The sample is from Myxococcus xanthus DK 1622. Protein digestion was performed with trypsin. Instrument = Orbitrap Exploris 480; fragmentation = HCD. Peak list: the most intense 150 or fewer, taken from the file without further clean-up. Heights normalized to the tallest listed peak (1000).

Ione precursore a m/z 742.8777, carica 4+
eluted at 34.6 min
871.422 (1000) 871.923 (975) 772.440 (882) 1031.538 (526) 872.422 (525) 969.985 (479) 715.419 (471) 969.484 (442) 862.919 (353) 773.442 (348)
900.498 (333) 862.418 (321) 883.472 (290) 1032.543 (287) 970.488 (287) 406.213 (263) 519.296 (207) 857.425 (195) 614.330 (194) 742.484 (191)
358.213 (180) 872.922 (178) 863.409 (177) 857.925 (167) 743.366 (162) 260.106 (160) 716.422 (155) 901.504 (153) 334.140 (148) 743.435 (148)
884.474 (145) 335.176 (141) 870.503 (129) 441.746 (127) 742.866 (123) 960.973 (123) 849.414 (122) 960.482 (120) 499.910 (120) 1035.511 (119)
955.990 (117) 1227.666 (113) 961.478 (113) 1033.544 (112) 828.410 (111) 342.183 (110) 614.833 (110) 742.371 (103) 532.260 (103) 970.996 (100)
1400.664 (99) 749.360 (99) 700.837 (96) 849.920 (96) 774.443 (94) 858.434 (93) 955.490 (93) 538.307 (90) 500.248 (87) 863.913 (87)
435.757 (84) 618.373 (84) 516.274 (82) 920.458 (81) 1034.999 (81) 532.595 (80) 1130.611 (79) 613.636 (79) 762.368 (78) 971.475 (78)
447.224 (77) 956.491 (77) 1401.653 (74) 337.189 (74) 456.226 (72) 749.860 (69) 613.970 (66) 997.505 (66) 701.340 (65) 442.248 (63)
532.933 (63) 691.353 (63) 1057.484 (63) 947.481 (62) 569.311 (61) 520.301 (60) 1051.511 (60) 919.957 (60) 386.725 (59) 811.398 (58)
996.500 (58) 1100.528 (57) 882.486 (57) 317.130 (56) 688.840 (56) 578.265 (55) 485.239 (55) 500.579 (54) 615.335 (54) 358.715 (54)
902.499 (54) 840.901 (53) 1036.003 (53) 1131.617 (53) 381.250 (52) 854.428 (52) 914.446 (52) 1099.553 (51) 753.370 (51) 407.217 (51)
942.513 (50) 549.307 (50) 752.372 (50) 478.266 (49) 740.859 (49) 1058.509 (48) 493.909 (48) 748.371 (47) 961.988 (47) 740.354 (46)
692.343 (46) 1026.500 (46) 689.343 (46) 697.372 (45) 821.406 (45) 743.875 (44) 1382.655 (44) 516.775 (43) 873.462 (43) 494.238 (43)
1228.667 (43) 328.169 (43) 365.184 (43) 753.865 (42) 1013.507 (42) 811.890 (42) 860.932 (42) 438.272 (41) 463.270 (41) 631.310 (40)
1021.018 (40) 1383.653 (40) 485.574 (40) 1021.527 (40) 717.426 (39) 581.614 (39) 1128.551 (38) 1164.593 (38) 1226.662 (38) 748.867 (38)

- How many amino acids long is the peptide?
  The peptide has 27 residues.

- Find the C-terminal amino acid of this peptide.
  Lysine, K.

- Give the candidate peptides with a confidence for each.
  AFDLMLHNDKNTPPFPVMQGPVIAMGK
Certainty: very strong
Also possible: none found

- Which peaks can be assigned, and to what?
  335.176	y3
406.213	y4
519.296	y5
715.419	y7
358.213	y7++
772.440	y8
386.725	y8++
900.498	y9
1031.538	y10
516.274	y10++
1130.611	y11
1227.666	y12
614.330	y12++
334.140	b3
447.224	b4
578.265	b5
691.353	b6
828.410	b7
1057.484	b9
1400.664	b12
700.837	b12++
749.360	b13++
499.910	b13+++
532.260	b14+++
871.422	b15++
919.957	b16++
613.636	b16+++
969.484	b17++
1034.999	b18++
883.472	y9-NH3
1382.655	b12-H2O
740.354	b13-H2O++
862.418	b15-H2O++
960.482	b17-H2O++
1026.500	b18-NH3++
260.106	int. MQ
317.130	int. MQG
328.169	int. PVM
342.183	int. PPF
381.250	int. PVIA
456.226	int. PVMQ
538.307	int. PPFPV
569.311	int. PVIAMG
358.715	y7++ iso1
407.217	y4 iso1
500.248	b13+++ iso1
500.579	b13+++ iso2
516.775	y10++ iso1
520.301	y5 iso1
532.595	b14+++ iso1
532.933	b14+++ iso2
613.970	b16+++ iso1
614.833	y12++ iso1
615.335	y12++ iso2
701.340	b12++ iso1
716.422	y7 iso1
717.426	y7 iso2
740.859	b13-H2O++ iso1
749.860	b13++ iso1
773.442	y8 iso1
774.443	y8 iso2
862.919	b15-H2O++ iso1
871.923	b15++ iso1
872.422	b15++ iso2
872.922	b15++ iso3
884.474	y9-NH3 iso1
901.504	y9 iso1
920.458	b16++ iso1
969.985	b17++ iso1
970.488	b17++ iso2
970.996	b17++ iso3
1032.543	y10 iso1
1033.544	y10 iso2
1131.617	y11 iso1
1228.667	y12 iso1
1383.653	b12-H2O iso1

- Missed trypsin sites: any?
  Count: 1. Location: after K10.

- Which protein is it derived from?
  Uncharacterized protein (MXAN_7133, Q1CWH7), residues 128 to 154.

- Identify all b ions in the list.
  b3, b4, b5, b6, b7, b9, b12, b13, b14, b15, b16, b17 and b18.